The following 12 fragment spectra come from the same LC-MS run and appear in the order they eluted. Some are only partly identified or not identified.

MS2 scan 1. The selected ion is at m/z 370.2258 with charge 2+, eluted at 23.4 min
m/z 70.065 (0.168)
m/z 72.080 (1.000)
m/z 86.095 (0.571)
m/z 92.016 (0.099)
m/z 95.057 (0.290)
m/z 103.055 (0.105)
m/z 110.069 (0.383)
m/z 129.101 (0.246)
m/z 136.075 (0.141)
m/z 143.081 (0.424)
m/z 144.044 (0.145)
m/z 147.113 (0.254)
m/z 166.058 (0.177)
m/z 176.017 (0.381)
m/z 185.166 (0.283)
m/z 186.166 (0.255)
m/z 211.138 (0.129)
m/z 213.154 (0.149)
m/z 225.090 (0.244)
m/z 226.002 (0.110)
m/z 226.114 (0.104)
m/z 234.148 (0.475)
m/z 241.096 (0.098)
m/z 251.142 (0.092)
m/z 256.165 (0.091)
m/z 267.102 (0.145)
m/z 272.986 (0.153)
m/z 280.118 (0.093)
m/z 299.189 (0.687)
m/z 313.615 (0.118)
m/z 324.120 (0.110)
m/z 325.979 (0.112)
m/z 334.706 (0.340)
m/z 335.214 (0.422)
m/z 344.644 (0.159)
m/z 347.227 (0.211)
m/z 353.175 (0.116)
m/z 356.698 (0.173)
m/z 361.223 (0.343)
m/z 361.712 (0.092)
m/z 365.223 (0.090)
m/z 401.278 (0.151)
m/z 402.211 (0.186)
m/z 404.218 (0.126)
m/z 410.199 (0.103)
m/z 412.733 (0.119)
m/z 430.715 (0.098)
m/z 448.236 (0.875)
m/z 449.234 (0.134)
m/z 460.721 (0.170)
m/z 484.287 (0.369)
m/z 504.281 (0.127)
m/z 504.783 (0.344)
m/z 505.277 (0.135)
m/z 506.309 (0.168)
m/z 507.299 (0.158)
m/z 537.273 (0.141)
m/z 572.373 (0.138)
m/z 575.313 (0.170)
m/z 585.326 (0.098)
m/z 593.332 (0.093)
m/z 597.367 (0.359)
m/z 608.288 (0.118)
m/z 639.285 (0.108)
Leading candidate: AALHLSK (prob. 99%)
Molecular formula: C33H58N10O9
Bonds covered: 6 of 6
Source protein: Adenosylhomocysteinase (L484_026840, W9R5W4)
Position in protein: 448-454
Observed mass: 738.437 Da
Peptide ends: one end was not made by the enzyme
Matched peaks:
  147.113 y1
  234.148 y2
  347.227 y3
  484.287 y4
  597.367 y5
  299.189 y5++
  334.706 y6++
  143.081 b2
  256.165 b3
  506.309 b5
  593.332 b6
  129.101 y1-H2O
  361.223 p-H2O++
  361.712 p-NH3++
  86.095 Imm-L/I
  110.069 Imm-H

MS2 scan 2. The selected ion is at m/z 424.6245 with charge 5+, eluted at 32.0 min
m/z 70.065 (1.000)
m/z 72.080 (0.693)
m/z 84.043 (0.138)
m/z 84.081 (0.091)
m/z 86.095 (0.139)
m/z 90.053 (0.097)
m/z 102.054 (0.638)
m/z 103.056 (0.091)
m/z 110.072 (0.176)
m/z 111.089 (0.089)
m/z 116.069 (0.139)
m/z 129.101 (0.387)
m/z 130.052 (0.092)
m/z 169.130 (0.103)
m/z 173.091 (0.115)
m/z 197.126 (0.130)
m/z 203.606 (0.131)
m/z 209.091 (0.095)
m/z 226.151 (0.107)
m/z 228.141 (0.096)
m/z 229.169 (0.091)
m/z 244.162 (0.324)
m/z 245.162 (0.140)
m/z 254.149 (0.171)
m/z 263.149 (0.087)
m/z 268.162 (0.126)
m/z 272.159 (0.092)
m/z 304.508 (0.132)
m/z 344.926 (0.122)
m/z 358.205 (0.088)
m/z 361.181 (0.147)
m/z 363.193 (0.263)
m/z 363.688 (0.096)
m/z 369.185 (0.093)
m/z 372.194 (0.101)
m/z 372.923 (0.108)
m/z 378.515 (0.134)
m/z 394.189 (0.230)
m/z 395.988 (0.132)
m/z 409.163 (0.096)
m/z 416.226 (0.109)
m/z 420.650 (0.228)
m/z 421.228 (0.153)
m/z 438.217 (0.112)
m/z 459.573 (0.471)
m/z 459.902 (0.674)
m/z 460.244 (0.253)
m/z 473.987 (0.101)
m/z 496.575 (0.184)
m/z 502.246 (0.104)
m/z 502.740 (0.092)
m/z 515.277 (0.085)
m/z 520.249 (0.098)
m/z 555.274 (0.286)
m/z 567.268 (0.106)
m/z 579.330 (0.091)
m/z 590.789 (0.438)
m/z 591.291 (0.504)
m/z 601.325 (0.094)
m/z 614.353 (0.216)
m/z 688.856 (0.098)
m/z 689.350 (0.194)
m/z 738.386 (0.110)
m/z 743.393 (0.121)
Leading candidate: VKVSEAQ[Deamidated]PVAAYHHVEEPK (prob. 80%) or VKVSEAQPVAAYHHVEEPK isolated at M+1 (prob. 10%)
Source protein: Dehydrin ERD10 (L484_011671, W9RF95)
Position in protein: 68-86
Observed mass: 2118.086 Da
Matched peaks (top candidate):
  244.162 y2
  502.246 y4
  601.325 y5
  738.386 y6
  438.217 y7++
  555.274 y9++
  590.789 y10++
  394.189 y10+++
  688.856 y12++
  459.573 y12+++
  272.159 b5++
  614.353 b6
  743.393 b7
  372.194 b7++
  129.101 y1-H2O
  361.181 y6-NH3++
  363.193 b7-H2O++
  363.688 b7-NH3++
  197.126 int(PV)
  70.065 Imm-P
  72.080 Imm-V
  84.043 Imm-E-H2O
  84.081 Imm-K-NH3
  102.054 Imm-E
  110.072 Imm-H
  103.056 Imm-E iso1
  591.291 y10++ iso1

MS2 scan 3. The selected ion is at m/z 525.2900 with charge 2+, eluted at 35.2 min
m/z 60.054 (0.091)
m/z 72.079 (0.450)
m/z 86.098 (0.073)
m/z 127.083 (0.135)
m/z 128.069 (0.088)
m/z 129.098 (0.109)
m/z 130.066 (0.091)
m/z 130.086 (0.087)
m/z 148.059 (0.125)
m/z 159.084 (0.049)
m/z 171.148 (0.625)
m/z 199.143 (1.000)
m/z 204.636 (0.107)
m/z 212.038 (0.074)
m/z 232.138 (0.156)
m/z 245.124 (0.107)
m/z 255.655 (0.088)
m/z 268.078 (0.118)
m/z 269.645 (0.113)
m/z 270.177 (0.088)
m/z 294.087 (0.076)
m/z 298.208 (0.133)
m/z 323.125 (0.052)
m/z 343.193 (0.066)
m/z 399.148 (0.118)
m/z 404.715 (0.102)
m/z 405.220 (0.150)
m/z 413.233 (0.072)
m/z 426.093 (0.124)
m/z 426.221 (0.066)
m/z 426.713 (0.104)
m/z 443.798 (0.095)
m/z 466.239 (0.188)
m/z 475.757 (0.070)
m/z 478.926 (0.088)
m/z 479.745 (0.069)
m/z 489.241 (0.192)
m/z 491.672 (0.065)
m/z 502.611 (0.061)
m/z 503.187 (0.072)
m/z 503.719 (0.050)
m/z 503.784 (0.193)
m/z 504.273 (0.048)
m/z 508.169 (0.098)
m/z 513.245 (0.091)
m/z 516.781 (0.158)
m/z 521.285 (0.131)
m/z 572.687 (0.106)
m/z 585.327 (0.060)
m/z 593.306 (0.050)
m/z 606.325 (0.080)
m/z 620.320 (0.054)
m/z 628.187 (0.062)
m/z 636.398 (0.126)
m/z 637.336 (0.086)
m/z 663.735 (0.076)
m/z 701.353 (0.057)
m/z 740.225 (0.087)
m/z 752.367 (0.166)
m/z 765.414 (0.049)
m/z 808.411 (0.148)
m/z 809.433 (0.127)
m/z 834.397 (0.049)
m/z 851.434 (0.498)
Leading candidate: VVVDK[Carbamyl]FSGR (prob. 90%)
Molecular formula: C46H76N14O14
Bonds covered: 6 of 8
Source protein: Glycine-rich RNA-binding protein (L484_020646, W9SH74)
Position in protein: 38-46
Observed mass: 1048.565 Da
Matched peaks:
  232.138 y2
  466.239 y4
  637.336 y5
  752.367 y6
  851.434 y7
  426.221 y7++
  475.757 y8++
  199.143 b2
  298.208 b3
  413.233 b4
  620.320 y5-NH3
  834.397 y7-NH3
  171.148 a2
  516.781 p-NH3++
  72.079 Imm-V

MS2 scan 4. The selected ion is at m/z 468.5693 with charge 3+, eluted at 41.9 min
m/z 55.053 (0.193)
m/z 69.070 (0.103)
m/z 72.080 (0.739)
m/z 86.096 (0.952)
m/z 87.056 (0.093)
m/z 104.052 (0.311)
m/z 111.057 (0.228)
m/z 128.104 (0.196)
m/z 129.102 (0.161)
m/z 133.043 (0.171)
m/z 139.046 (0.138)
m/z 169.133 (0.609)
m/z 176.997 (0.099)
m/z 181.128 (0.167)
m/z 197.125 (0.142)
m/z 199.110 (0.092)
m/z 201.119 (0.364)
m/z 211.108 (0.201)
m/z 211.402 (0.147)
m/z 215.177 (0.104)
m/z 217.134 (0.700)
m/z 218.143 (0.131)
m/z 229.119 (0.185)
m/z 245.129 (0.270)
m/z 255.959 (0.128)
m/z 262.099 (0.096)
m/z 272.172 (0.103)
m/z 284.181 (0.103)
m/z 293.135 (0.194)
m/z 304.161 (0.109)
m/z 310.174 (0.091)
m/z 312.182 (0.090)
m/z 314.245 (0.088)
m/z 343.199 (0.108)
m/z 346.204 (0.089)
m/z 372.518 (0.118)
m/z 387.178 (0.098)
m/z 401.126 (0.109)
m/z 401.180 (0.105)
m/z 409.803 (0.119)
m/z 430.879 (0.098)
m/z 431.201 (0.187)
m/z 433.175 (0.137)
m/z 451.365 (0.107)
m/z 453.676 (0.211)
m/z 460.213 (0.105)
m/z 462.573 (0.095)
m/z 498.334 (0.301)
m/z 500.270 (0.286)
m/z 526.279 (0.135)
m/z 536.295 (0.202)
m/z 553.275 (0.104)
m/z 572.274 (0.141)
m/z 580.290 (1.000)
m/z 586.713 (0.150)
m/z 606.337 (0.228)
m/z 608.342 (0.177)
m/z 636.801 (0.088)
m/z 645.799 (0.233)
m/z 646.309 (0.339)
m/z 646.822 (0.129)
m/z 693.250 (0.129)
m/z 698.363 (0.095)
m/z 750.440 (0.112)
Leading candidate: LMC[Carbamidomethyl]SYGGHIIPR (prob. 35%)
Observed mass: 1402.686 Da
Matched peaks:
  272.172 y2
  498.334 y4
  500.270 y9++
  580.290 y10++
  645.799 y11++
  245.129 b2
  453.676 b8++
  636.801 y11-H2O++
  217.134 a2
  462.573 p-H2O+++
  86.096 Imm-L/I
  104.052 Imm-M
  133.043 Imm-C(cam)

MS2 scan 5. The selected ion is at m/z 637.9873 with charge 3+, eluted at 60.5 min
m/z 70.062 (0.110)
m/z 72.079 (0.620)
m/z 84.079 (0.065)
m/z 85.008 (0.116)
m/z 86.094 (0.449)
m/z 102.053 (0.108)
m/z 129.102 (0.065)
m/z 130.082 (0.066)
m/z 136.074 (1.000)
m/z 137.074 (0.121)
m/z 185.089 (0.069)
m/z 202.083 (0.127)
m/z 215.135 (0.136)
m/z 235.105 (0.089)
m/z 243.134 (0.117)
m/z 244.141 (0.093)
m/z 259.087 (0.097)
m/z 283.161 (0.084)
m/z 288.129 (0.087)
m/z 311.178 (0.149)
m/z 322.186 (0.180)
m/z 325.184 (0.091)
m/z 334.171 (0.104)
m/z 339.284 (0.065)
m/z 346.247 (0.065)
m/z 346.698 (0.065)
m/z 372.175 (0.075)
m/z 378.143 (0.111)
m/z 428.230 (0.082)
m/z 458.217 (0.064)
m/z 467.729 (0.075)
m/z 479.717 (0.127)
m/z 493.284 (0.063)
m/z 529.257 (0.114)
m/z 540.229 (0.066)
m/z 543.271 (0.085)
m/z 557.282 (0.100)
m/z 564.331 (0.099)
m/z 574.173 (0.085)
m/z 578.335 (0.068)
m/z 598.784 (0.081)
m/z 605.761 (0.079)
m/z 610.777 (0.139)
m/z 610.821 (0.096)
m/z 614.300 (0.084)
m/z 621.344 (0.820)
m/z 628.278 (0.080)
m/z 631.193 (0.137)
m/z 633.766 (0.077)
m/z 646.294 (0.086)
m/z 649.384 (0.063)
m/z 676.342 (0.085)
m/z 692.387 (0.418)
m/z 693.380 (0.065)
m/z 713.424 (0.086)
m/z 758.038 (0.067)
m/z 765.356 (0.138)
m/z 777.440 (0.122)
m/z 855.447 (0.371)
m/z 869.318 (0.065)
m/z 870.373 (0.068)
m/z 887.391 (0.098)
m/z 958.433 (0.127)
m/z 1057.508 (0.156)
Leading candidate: IEEELGSEAVYAGAK[Carbamyl]FR (prob. 90%)
Molecular formula: C84H130N22O29
Bonds covered: 11 of 16
Source protein: phosphopyruvate hydratase (L484_003561, W9RDF9)
Position in protein: 422-438
Observed mass: 1910.940 Da
Matched peaks:
  322.186 y2
  493.284 y3
  564.331 y4
  621.344 y5
  311.178 y5++
  692.387 y6
  346.698 y6++
  855.447 y7
  428.230 y7++
  243.134 b2
  372.175 b3
  614.300 b5
  887.391 b8
  958.433 b9
  1057.508 b10
  215.135 a2
  72.079 Imm-V
  86.094 Imm-L/I
  136.074 Imm-Y

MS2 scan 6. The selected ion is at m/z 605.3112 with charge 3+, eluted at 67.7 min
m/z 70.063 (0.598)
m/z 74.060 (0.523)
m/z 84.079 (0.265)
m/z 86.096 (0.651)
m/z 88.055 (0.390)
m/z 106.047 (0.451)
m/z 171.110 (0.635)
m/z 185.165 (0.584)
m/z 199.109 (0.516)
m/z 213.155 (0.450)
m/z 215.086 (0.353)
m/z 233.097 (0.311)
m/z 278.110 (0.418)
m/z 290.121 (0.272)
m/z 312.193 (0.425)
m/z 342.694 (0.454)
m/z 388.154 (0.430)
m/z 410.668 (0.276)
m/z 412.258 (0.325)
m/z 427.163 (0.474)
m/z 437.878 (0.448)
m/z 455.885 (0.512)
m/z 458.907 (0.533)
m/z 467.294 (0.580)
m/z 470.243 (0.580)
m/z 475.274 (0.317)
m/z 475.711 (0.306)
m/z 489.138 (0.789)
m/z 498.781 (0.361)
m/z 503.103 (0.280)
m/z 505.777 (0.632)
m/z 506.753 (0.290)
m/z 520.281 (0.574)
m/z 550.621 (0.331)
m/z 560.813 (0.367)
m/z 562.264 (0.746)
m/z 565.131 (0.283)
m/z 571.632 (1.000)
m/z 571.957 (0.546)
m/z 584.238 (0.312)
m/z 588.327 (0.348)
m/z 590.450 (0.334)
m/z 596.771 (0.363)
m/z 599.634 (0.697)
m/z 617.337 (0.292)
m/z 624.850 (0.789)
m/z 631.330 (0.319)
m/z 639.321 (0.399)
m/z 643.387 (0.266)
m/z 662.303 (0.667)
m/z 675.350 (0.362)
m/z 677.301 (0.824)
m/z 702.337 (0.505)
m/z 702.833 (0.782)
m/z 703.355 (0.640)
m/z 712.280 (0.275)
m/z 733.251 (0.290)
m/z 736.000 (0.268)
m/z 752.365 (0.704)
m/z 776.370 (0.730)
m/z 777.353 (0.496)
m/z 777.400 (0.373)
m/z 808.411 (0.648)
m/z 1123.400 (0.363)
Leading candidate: TPLVYLN[Deamidated]HVVDGC[Carbamidomethyl]VAR (prob. 65%)
Observed mass: 1812.912 Da
Matched peaks:
  677.301 y6
  776.370 y7
  506.753 y9++
  702.337 y12++
  808.411 y14++
  571.632 y15+++
  199.109 b2
  312.193 b3
  470.243 b8++
  560.813 b10-NH3++
  74.060 a1
  171.110 a2
  599.634 p-NH3+++
  70.063 Imm-P
  86.096 Imm-L/I
  702.833 y12++ iso1

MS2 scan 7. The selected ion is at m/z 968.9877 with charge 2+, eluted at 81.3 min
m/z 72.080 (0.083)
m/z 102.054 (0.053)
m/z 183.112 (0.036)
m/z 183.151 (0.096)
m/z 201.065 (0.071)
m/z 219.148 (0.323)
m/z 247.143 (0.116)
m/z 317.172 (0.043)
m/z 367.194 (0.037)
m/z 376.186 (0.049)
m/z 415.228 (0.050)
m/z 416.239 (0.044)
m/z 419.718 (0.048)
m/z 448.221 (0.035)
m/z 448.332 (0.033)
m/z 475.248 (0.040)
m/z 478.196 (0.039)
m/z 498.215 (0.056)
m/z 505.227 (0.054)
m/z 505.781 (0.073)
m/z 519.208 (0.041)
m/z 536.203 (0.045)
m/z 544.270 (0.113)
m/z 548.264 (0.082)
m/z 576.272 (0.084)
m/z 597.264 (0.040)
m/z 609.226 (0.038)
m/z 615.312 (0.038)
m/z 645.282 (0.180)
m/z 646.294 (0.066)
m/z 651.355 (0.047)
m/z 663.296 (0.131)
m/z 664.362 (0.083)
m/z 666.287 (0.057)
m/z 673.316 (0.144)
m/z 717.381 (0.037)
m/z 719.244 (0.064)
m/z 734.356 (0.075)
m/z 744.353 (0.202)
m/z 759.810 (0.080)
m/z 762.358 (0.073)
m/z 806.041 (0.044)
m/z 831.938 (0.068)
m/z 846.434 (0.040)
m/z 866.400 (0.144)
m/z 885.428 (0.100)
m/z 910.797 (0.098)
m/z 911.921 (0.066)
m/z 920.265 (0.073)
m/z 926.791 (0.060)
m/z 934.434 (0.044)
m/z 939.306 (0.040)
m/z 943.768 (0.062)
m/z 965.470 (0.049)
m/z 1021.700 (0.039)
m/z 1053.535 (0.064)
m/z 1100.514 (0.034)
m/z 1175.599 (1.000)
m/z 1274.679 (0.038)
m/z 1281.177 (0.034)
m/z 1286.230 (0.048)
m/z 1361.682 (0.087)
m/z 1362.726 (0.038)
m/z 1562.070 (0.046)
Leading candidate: unknown
Observed mass: 1935.961 Da

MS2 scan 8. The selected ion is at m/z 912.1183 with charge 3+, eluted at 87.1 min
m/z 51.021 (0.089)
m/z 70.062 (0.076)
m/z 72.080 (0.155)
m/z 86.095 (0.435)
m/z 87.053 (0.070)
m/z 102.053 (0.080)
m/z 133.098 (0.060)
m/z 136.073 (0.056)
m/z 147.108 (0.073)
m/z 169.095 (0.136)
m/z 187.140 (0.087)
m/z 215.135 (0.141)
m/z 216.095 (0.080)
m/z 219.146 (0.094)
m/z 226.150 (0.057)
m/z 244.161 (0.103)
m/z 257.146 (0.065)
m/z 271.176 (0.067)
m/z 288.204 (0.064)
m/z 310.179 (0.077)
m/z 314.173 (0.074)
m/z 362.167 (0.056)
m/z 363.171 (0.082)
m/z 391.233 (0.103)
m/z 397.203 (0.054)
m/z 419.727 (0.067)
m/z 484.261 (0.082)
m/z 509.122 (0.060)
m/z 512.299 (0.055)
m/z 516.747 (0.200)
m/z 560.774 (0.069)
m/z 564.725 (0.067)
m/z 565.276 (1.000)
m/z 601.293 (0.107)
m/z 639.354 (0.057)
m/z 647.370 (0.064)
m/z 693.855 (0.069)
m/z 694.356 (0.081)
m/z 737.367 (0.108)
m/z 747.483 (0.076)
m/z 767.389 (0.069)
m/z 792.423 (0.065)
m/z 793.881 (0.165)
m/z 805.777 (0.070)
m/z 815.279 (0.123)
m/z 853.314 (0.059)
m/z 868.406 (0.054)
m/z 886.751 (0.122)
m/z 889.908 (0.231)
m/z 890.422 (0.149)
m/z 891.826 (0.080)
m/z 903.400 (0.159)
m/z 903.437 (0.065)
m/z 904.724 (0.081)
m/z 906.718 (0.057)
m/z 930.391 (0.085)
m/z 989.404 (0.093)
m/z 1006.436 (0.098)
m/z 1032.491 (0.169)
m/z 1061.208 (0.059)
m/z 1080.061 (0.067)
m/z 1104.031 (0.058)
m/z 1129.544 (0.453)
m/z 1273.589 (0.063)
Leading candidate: VFDVDTNNTIATLEAPPSEVWQMR isolated at M+1 (prob. 60%)
Observed mass: 2733.333 Da (M+1 peak)
Matched peaks:
  1032.491 y8
  516.747 y8++
  1129.544 y9
  565.276 y9++
  362.167 b3
  1006.436 b9
  1273.589 b12-H2O
  219.146 a2
  72.080 Imm-V
  86.095 Imm-L/I
  87.053 Imm-N

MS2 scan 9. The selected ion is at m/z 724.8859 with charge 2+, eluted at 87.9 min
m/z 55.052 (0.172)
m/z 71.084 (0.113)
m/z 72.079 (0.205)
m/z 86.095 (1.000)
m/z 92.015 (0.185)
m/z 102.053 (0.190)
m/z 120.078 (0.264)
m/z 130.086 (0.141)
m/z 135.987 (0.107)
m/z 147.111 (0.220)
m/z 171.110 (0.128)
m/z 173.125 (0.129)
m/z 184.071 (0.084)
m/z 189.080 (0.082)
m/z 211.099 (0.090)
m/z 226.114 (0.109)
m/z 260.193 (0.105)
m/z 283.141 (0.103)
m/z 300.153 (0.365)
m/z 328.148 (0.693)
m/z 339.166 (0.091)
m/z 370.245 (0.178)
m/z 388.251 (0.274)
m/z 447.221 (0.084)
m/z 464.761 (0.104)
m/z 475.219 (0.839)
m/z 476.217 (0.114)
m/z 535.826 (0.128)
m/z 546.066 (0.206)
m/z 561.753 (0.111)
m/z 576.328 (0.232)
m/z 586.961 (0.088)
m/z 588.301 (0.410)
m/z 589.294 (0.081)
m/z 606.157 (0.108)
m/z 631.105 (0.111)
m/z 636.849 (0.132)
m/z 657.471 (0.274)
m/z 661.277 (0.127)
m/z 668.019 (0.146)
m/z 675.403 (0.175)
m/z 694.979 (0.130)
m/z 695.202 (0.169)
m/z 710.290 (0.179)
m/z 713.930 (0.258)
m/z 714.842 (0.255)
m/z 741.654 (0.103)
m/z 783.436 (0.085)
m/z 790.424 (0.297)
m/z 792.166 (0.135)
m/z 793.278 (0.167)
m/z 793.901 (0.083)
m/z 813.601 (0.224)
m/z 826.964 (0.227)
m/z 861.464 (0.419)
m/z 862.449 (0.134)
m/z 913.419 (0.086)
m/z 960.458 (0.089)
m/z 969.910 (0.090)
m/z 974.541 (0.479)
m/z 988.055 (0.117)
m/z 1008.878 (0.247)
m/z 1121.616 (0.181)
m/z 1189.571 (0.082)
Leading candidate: [Formyl]-GELFLADVSTQLK (prob. 90%)
Molecular formula: C65H105N15O22
Bonds covered: 10 of 12
Source protein: Mitochondrial outer membrane protein porin of 36 kDa (L484_021090, W9R9M3)
Position in protein: 49-61
Observed mass: 1447.757 Da
Matched peaks:
  147.111 y1
  260.193 y2
  388.251 y3
  576.328 y5
  675.403 y6
  790.424 y7
  861.464 y8
  974.541 y9
  1121.616 y10
  328.148 b3
  475.219 b4
  588.301 b5
  960.458 b9
  1189.571 b11
  130.086 y1-NH3
  370.245 y3-H2O
  300.153 a3
  447.221 a4
  72.079 Imm-V
  86.095 Imm-L/I
  102.053 Imm-E
  120.078 Imm-F

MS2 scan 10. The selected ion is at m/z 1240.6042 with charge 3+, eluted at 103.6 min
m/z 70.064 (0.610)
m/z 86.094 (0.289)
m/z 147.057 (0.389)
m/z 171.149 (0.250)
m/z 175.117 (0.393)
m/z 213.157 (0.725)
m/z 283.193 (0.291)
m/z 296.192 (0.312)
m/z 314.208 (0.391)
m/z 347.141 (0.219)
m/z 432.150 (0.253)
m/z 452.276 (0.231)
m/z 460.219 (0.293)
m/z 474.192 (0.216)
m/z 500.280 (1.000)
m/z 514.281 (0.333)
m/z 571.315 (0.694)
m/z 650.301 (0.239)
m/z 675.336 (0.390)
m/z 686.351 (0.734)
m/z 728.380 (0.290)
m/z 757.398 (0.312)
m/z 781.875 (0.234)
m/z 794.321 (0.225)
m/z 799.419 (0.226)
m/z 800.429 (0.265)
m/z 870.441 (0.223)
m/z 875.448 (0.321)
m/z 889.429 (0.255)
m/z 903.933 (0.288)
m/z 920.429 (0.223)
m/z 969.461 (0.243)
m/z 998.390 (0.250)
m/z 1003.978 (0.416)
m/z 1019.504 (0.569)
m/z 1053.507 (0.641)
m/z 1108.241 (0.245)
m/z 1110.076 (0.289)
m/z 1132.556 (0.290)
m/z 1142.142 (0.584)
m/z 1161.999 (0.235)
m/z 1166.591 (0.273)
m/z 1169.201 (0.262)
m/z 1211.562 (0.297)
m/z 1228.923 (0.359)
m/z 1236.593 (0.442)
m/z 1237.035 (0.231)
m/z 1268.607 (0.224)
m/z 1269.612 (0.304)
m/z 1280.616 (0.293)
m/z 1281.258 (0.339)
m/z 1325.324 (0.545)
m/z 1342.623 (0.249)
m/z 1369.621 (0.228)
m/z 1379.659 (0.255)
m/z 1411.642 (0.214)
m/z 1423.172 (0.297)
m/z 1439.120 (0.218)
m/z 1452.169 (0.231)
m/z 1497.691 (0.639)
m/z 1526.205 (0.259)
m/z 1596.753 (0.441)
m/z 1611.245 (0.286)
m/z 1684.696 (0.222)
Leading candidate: LVTVEEGFPQHGVGAEICASVVEDSFGYLDAPVER (prob. 90%)
Molecular formula: C165H251N41O55S
Bonds covered: 15 of 34
Source protein: Pyruvate dehydrogenase E1 component subunit beta (L484_017497, W9QLJ3)
Position in protein: 73-107
Observed mass: 3718.791 Da
Matched peaks:
  175.117 y1
  500.280 y4
  571.315 y5
  686.351 y6
  799.419 y7
  1019.504 y9
  1166.591 y10
  1497.691 y13
  1596.753 y14
  1423.172 y27++
  213.157 b2
  314.208 b3
  728.380 b7
  875.448 b8
  969.461 b19++
  1379.659 b27++
  1236.593 y11-NH3
  296.192 b3-H2O
  1003.978 b20-H2O++
  1053.507 b21-H2O++
  1268.607 b25-H2O++
  1342.623 b26-NH3++
  1452.169 b28-H2O++
  70.064 Imm-P
  86.094 Imm-L/I

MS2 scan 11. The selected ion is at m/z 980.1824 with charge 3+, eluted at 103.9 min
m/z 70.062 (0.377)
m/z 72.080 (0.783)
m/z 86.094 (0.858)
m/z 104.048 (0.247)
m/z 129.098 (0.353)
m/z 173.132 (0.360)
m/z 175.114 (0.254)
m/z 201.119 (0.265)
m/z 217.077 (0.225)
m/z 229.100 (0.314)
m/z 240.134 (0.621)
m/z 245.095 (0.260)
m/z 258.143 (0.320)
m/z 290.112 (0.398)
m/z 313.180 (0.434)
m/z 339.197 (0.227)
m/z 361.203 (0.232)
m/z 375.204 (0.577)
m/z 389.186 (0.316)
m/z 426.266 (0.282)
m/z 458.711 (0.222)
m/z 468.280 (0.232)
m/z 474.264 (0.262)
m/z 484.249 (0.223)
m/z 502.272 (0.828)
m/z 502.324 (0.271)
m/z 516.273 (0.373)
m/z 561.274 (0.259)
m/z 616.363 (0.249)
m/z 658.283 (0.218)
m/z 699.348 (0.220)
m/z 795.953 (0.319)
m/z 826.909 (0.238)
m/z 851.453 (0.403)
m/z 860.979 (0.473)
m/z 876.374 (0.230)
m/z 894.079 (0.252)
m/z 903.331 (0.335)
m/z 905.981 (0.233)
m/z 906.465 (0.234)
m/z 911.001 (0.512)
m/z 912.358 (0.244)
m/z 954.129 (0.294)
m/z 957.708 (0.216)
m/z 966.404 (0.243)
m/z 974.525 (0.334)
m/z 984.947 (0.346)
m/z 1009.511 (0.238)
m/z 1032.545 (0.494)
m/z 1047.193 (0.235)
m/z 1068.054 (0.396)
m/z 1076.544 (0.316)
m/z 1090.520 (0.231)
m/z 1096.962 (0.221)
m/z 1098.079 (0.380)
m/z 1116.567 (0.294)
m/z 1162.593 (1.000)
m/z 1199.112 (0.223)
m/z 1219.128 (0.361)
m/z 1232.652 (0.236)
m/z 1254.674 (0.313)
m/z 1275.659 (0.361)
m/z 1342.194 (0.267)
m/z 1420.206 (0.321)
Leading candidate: VTGMLLEMDQTEVLHLLESPEALKAK[Carbamyl] (prob. 40%)
Observed mass: 2937.525 Da
Matched peaks:
  502.324 y4
  795.953 y14++
  911.001 y16++
  1032.545 y18++
  1098.079 y19++
  1162.593 y20++
  1219.128 y21++
  1420.206 y25++
  201.119 b2
  258.143 b3
  389.186 b4
  502.272 b5
  1275.659 b23++
  240.134 b3-H2O
  484.249 b5-H2O
  70.062 Imm-P
  72.080 Imm-V
  86.094 Imm-L/I

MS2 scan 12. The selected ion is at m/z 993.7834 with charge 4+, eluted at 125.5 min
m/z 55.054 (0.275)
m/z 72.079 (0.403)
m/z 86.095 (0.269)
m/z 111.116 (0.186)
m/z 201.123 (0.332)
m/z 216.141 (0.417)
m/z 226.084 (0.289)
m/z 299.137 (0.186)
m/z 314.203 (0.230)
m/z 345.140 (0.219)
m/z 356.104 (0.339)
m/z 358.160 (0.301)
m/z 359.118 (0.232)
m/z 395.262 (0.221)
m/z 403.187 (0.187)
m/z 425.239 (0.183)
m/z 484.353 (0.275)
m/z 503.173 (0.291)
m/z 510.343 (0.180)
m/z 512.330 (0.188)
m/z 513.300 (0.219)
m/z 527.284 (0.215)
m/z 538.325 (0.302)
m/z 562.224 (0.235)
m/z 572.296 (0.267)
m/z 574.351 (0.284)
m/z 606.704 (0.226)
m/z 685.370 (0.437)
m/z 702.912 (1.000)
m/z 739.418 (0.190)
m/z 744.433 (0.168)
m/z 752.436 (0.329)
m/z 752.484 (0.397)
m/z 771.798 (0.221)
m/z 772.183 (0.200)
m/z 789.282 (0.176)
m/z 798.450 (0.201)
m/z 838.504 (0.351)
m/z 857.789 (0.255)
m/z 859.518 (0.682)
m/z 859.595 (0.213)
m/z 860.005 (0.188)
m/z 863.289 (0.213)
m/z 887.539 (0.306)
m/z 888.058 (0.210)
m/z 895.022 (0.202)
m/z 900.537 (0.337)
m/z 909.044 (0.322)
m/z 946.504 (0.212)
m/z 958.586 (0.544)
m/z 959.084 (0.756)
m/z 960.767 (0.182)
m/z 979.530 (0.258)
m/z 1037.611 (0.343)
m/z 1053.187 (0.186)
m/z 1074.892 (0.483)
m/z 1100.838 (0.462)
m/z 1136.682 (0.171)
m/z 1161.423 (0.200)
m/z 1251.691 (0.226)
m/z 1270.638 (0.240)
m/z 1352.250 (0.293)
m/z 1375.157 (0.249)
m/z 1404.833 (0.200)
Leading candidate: LDITELLEDLDAEEDENVVVTLVPK[Carbamyl]VGIGHVSIGGLK (prob. 35%)
Observed mass: 3971.104 Da
Matched peaks:
  574.351 y6
  1037.611 y11
  1136.682 y12
  1404.833 y14
  702.912 y14++
  859.518 y17++
  909.044 y18++
  958.586 y19++
  1251.691 y24++
  572.296 b5
  685.370 b6
  798.450 b7
  1270.638 b11
  900.537 y18-NH3++
  425.239 b4-H2O
  201.123 a2
  314.203 a3
  358.160 int(LED)
  359.118 int(DEN)
  72.079 Imm-V
  86.095 Imm-L/I
  959.084 y19++ iso1

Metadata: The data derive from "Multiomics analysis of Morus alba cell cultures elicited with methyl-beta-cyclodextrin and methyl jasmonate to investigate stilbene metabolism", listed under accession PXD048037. The sample analysed here came from Morus alba. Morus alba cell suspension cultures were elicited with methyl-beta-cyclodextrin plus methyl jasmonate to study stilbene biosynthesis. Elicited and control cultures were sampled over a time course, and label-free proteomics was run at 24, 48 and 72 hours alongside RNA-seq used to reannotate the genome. Experimental condition: material: suspension culture cells; extract: total protein, phenol extraction, tryptic digest. enzyme=trypsin. MS instrument: 6550 iFunnel Q-TOF LC/MS | fragmentation: CID.